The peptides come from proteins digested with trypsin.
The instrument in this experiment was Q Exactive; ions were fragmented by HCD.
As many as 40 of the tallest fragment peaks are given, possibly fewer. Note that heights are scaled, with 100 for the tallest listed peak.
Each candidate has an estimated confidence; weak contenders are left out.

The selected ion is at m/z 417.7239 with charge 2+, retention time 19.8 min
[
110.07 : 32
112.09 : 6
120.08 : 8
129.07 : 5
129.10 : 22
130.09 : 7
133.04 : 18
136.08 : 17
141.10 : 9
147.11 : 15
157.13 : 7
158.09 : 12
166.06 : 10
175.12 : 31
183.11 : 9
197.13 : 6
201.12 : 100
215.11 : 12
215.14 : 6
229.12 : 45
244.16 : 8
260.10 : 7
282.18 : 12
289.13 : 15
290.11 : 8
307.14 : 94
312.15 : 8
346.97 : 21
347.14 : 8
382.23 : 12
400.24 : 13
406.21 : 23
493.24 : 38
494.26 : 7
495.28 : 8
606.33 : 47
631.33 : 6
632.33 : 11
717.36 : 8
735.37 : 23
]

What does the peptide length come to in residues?
Residues: 7.

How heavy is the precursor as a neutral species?
Result 833.433 Da; calc: (m/z − 1.00728) × 2.

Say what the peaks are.
y1 147.11, y2 307.14, y3 406.21, y4 493.24, y5 606.33, y6 735.37, b2 229.12, y1-18 129.10, y1-17 130.09, y2-18 289.13, y2-17 290.11, y6-18 717.36, a2 201.12, int VC(cam) 260.10, int SVC(cam) 347.14, Imm-C(cam) 133.04

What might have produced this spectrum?
VELSVC(cam)K
Assignment confidence: near certain, 99%

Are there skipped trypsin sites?
Missed sites: 0.

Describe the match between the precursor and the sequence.
The calculated m/z comes out at 417.7231, for an error of +1.9 ppm.

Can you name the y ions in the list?
y1, y2, y3, y4, y5 and y6.

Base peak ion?
The peak at m/z 201.12 comes from a2, that is, the first 2 residues (VE), charge 1+, minus CO.